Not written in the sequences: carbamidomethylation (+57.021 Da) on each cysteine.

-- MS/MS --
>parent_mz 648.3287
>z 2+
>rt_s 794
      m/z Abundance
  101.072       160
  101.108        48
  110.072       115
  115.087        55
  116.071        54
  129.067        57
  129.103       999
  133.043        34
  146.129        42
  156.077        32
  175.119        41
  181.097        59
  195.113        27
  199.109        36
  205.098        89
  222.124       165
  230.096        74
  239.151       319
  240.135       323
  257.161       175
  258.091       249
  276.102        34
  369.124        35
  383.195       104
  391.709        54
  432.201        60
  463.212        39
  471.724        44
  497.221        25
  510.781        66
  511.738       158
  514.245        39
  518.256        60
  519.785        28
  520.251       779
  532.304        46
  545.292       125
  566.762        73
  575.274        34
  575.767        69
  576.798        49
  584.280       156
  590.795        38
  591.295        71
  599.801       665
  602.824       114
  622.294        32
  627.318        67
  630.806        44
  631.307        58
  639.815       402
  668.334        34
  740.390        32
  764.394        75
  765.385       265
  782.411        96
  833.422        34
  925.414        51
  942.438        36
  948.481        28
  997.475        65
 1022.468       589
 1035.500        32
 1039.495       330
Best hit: KQPCPPRRCP - 99%
Chemical formula: C53H90N20O14S2
Monoisotopic mass: 1294.6387 Da
Precursor error: +3.2 ppm
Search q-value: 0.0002
Neutral mass: 1294.643 Da
Interpreted peaks:
- 101.07: imm Q
- 101.11: a1
- 116.07: y1
- 133.04: imm C(cam)
- 195.11: PP internal
- 239.15: b2-H2O
- 240.14: b2-NH3
- 257.16: b2
- 258.09: y2-H2O
- 276.10: y2
- 383.20: y6-NH3(2+)
- 391.71: y6(2+)
- 432.20: y3
- 463.21: y7-NH3(2+)
- 471.72: y7(2+)
- 497.22: b4-NH3
- 510.78: b8(2+)
- 511.74: y8-NH3(2+)
- 514.25: b4
- 520.25: y8(2+)
- 575.77: y9-NH3(2+)
- 584.28: y9(2+)
- 590.80: b9(2+)
- 639.82: parent-NH3(2+)
- 668.33: y5-NH3
- 765.39: y6-NH3
- 782.41: y6
- 925.41: y7-NH3
- 942.44: y7
- 1022.47: y8-NH3
- 1039.50: y8

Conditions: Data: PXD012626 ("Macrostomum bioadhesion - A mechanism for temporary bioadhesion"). The sample was sourced from Macrostomum lignano. Experimental condition: strain: DV1; material: tail tissue; extract: deglycosylated. Protein digestion was performed with Lys-N. Setup: Q Exactive, HCD.